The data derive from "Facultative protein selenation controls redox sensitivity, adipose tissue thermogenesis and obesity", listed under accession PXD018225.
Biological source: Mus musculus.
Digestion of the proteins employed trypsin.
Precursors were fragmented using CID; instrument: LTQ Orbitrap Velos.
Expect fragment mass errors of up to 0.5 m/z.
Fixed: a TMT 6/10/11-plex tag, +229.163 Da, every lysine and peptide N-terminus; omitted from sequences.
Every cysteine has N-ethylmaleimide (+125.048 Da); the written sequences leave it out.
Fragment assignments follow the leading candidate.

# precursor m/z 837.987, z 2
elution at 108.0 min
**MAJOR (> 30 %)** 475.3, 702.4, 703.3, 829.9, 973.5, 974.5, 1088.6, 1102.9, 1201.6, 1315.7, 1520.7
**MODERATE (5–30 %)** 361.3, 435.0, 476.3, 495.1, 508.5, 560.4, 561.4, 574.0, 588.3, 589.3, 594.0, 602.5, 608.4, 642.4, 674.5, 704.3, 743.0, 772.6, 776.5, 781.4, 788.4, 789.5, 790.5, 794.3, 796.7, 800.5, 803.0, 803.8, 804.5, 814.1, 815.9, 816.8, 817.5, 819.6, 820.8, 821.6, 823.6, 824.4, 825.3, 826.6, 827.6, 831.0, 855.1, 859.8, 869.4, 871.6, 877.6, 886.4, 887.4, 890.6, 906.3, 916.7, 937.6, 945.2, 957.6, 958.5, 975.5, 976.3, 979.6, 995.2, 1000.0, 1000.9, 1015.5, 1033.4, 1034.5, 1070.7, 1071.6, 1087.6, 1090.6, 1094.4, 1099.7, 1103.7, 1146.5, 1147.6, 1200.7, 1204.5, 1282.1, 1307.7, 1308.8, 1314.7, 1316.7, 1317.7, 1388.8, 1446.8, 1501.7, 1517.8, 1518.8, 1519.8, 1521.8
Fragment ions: y6 642.4; y9 +PSF 973.5; y10 +N 1087.6; y11 +L 1200.7; y12 +N 1314.7; b1 +M 361.3; b2 +N 475.3; b3 +L 588.3; b4 +N 702.4; b6 +PS 886.4; b7 +F 1033.4; b8 +L 1146.5; y7-NH3 772.6; b5-H2O 781.4; b6-NH3 869.4; b7-H2O 1015.5; a3 560.4; parent-NH3++ 829.9; b2 isotope 476.3; b6 isotope 887.4
Top candidate: MNLNPSFLGIALR (prob. 99%)
Modified residues: only the fixed ones
Monoisotopic mass: 1673.9490 Da
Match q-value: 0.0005
Protein match: Polyisoprenoid diphosphate/phosphate phosphohydrolase PLPP6 (Plpp6, Q9D4F2)
Location: 89-101
Taxon: Mus musculus
Observed mass: 1673.959 Da